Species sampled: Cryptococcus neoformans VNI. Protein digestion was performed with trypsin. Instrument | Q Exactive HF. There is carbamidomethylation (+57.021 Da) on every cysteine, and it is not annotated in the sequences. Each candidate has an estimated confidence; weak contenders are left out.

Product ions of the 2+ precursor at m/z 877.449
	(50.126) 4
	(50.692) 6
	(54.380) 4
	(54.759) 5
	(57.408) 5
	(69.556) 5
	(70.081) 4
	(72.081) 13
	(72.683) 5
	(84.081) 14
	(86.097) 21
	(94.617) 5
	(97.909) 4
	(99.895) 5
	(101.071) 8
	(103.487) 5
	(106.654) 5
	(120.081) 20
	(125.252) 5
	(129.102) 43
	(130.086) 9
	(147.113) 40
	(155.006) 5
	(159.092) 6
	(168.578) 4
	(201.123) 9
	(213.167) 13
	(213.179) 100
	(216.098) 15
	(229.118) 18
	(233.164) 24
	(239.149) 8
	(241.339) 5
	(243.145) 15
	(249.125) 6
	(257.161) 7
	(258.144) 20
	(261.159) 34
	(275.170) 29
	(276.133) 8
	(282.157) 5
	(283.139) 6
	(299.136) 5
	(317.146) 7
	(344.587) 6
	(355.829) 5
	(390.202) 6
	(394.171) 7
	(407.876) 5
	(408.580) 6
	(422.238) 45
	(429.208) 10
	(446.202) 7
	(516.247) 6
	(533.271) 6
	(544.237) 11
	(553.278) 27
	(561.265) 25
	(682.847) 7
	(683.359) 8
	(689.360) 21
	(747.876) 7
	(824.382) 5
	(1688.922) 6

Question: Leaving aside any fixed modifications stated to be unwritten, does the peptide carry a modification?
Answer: No, none to report.

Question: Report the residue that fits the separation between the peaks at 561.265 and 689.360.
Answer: Gap of 128.095 observed, consistent with residue mass 128.095 for lysine (K).

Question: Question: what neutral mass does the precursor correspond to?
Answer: The m/z less the proton mass (1.00728), all multiplied by 2, is 1752.883 Da.

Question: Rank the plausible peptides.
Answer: IFEGNKPTNSIMFQK, 99%

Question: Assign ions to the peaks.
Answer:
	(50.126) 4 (none)
	(50.692) 6 (none)
	(54.380) 4 (none)
	(54.759) 5 (none)
	(57.408) 5 (none)
	(69.556) 5 (none)
	(70.081) 4 (none)
	(72.081) 13 (none)
	(72.683) 5 (none)
	(84.081) 14 (K-NH3 immonium)
	(86.097) 21 (L/I immonium)
	(94.617) 5 (none)
	(97.909) 4 (none)
	(99.895) 5 (none)
	(101.071) 8 (Q immonium)
	(103.487) 5 (none)
	(106.654) 5 (none)
	(120.081) 20 (F immonium)
	(125.252) 5 (none)
	(129.102) 43 (y1-H2O)
	(130.086) 9 (y1-NH3)
	(147.113) 40 (y1)
	(155.006) 5 (none)
	(159.092) 6 (none)
	(168.578) 4 (none)
	(201.123) 9 (internal-SI)
	(213.167) 13 (none)
	(213.179) 100 (none)
	(216.098) 15 (internal-TN)
	(229.118) 18 (none)
	(233.164) 24 (a2)
	(239.149) 8 (none)
	(241.339) 5 (none)
	(243.145) 15 (internal-NK)
	(249.125) 6 (none)
	(257.161) 7 (y2-H2O)
	(258.144) 20 (y2-NH3)
	(261.159) 34 (b2)
	(275.170) 29 (y2)
	(276.133) 8 (internal-FQ)
	(282.157) 5 (none)
	(283.139) 6 (none)
	(299.136) 5 (none)
	(317.146) 7 (none)
	(344.587) 6 (none)
	(355.829) 5 (none)
	(390.202) 6 (b3)
	(394.171) 7 (none)
	(407.876) 5 (none)
	(408.580) 6 (none)
	(422.238) 45 (y3)
	(429.208) 10 (b4-H2O)
	(446.202) 7 (internal-NSIM)
	(516.247) 6 (none)
	(533.271) 6 (y9^2+)
	(544.237) 11 (b5-NH3)
	(553.278) 27 (y4)
	(561.265) 25 (b5)
	(682.847) 7 (y12^2+)
	(683.359) 8 (none)
	(689.360) 21 (b6)
	(747.876) 7 (none)
	(824.382) 5 (none)
	(1688.922) 6 (none)

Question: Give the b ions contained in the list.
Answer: b2, b3, b5 and b6.

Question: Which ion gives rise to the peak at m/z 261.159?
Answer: At m/z 261.159: b2, corresponding to the first 2 residues (IF), charge 1+.

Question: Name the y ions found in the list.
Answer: y1, y2, y3, y4, y9 and y12.